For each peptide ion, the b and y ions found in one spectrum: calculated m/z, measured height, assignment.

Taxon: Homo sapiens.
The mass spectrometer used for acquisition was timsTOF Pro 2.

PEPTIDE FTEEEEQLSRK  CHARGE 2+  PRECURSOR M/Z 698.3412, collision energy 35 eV
• 303.214 — 825 "y2"
• 503.330 — 587 "y4"
• 636.251 — 587 "b5"
• 760.431 — 580 "y6"
• 889.474 — 675 "y7"
• 1018.516 — 1000 "y8"
• 1147.559 — 222 "y9"
• 1248.607 — 889 "y10"
• 1249.570 — 683 "b10"

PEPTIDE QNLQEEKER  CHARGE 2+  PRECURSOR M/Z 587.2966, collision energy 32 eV
• 356.193 — 843 "b3"
• 432.257 — 769 "y3"
• 561.299 — 355 "y4"
• 690.342 — 777 "y5"
• 931.484 — 1000 "y7"

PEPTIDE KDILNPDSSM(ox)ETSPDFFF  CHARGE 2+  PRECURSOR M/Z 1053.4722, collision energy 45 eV
• 460.223 — 876 "y3"
• 470.297 — 649 "b4"
• 584.340 — 635 "b5"
• 672.303 — 657 "y5"
• 681.393 — 723 "b6"
• 759.335 — 577 "y6"
• 989.425 — 708 "y8"
• 1117.519 — 1000 "b10"
• 1223.493 — 372 "y10"
• 1434.642 — 489 "b13"
• 1522.604 — 482 "y13"
• 1531.694 — 358 "b14"

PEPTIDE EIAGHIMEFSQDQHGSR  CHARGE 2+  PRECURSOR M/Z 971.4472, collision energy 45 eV
• 456.231 — 535 "y4"
• 508.251 — 635 "b5"
• 584.290 — 594 "y5"
• 621.336 — 1000 "b6"
• 699.317 — 353 "y6"
• 752.376 — 694 "b7"
• 881.419 — 335 "b8"
• 1061.476 — 553 "y9"
• 1190.518 — 518 "y10"
• 1321.559 — 682 "y11"
• 1434.643 — 453 "y12"
• 1623.722 — 424 "b14"

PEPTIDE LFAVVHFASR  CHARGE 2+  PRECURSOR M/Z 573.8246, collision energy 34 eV
• 480.257 — 425 "y4"
• 530.334 — 781 "b5"
• 617.315 — 906 "y5"
• 716.384 — 400 "y6"
• 815.452 — 619 "y7"
• 886.489 — 837 "y8"
• 1033.558 — 1000 "y9"

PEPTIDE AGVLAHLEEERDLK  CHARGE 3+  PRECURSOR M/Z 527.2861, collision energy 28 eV
• 260.197 — 140 "y2"
• 330.687 — 314 "y5++"
• 341.218 — 238 "b4"
• 395.209 — 317 "y6++"
• 412.255 — 246 "b5"
• 516.272 — 287 "y8++"
• 531.325 — 216 "y4"
• 549.314 — 162 "b6"
• 584.801 — 224 "y9++"
• 620.320 — 872 "y10++"
• 660.367 — 189 "y5"
• 660.831 — 764 "b12++"
• 662.398 — 66 "b7"
• 676.862 — 1000 "y11++"
• 717.373 — 329 "b13++"
• 726.396 — 275 "y12++"
• 754.907 — 194 "y13++"
• 789.410 — 207 "y6"
• 918.453 — 120 "y7"
• 920.484 — 118 "b9"
• 1031.537 — 229 "y8"
• 1049.526 — 123 "b10"
• 1168.596 — 76 "y9"
• 1239.633 — 186 "y10"

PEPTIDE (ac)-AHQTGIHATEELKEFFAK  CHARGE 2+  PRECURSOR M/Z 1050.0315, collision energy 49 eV
• 512.287 — 640 "y4"
• 537.242 — 445 "b5"
• 650.326 — 65 "b6"
• 769.424 — 1000 "y6"
• 787.385 — 770 "b7"
• 858.422 — 630 "b8"
• 882.508 — 200 "y7"
• 1011.551 — 440 "y8"
• 1088.512 — 530 "b10"
• 1241.641 — 320 "y10"
• 1312.678 — 295 "y11"
• 1449.737 — 185 "y12"

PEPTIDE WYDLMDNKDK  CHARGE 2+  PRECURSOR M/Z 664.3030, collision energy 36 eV
• 262.140 — 297 "y2"
• 350.150 — 624 "b2"
• 390.235 — 413 "y3"
• 465.177 — 297 "b3"
• 504.278 — 485 "y4"
• 619.305 — 223 "y5"
• 709.301 — 168 "b5"
• 750.345 — 188 "y6"
• 863.429 — 423 "y7"
• 978.456 — 1000 "y8"
• 1141.519 — 361 "y9"
• 1181.493 — 126 "b9"